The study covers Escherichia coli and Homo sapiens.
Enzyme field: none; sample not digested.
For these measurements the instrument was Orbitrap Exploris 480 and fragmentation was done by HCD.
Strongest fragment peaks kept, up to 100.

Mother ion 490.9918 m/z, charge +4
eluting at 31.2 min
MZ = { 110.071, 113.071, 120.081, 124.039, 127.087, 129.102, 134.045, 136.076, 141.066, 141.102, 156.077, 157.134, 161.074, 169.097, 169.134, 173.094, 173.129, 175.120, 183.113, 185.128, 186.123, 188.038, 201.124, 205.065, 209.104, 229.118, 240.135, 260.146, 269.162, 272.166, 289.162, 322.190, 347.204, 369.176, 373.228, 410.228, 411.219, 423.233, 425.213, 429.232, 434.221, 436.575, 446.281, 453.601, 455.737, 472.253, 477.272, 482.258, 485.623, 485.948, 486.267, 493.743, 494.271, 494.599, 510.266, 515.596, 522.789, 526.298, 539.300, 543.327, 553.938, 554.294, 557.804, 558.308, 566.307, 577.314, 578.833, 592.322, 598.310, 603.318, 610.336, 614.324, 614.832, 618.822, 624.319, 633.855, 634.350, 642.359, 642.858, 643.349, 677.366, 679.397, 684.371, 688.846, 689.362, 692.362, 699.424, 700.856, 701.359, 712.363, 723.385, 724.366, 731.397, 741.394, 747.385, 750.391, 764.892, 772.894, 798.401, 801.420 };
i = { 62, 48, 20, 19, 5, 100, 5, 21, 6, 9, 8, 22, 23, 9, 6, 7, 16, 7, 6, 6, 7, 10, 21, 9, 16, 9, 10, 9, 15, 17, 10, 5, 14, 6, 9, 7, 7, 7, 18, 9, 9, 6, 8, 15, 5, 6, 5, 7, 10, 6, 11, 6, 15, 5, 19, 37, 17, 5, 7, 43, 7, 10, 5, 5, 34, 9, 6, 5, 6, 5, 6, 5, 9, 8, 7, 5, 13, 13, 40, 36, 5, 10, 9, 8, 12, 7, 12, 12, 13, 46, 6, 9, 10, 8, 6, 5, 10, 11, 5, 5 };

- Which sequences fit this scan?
  GMLDPAEKDEKGM[Oxidation]PVTAR
Chance of being right: 0.90
Other candidates: GM[Oxidation]LDPAEKDEKGMPVTAR [0.10]
Localization is not certain.

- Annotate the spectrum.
  175.120: y1, 347.204: y3, 543.327: y5, 272.166: y5++, 747.385: y7, 624.319: y11++, 688.846: y12++, 724.366: y13++, 772.894: y14++, 515.596: y14+++, 553.938: y15+++, 526.298: y5-NH3, 429.232: y8-H2O++, 592.322: y11-CH4SO++, 692.362: y13-CH4SO++, 161.074: a2

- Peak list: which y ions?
  y1, y3, y5, y7, y11, y12, y13, y14 and y15.

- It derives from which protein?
  Peroxiredoxin-6 (PRDX6, P30041, Homo sapiens), residues 115 to 132.